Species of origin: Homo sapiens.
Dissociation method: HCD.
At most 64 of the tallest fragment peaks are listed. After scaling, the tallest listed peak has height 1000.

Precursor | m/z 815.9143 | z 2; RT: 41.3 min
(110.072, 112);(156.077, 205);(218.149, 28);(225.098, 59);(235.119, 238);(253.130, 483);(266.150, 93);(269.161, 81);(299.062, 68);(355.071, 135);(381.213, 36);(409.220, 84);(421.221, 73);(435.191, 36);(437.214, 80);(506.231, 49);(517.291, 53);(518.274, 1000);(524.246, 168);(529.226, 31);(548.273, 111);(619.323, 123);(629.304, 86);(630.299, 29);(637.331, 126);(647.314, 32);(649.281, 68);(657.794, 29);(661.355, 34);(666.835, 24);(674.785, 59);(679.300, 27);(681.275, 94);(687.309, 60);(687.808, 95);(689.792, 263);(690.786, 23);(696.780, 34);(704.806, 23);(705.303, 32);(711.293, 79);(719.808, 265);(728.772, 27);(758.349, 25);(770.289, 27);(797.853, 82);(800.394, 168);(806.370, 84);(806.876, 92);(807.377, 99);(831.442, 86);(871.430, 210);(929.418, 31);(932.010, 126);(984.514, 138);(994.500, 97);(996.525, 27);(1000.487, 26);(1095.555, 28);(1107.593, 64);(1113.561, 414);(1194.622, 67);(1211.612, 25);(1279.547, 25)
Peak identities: 156.077 -> y1 +H, 253.130 -> y2 +P, 421.221 -> y4 +PA, 518.274 -> y5 +P, 647.314 -> y6 +E, 831.442 -> y8 +AL, 994.500 -> y9 +Y, 1107.593 -> y10 +L, 1194.622 -> y11 +S, 437.214 -> b4, 524.246 -> b5 +S, 637.331 -> b6 +L, 800.394 -> b7 +Y, 871.430 -> b8 +A, 984.514 -> b9 +L, 1113.561 -> b10 +E, 235.119 -> y2-H2O, 629.304 -> y6-H2O, 506.231 -> b5-H2O, 619.323 -> b6-H2O, 1095.555 -> b10-H2O, 548.273 -> b10-H2O²⁺, 409.220 -> a4, 225.098 -> internal HS, 266.150 -> internal PPA, 110.072 -> imm. H
Candidates, best first: {"IADHSLYALEPPAPH": "near certain"}
Modified residues: none
Monoisotopic mass: 1629.8151 Da
Precursor mass error: -0.6 ppm
Intensity explained: 65%
Backbone bonds with an ion: 10 of 14
Source protein: Neurogenin-3 (NEUROG3, Q9Y4Z2)
Taxon: Homo sapiens
Measured neutral mass: 1629.814 Da
Order not fixed by the main ion series: I1-H4, P12-A13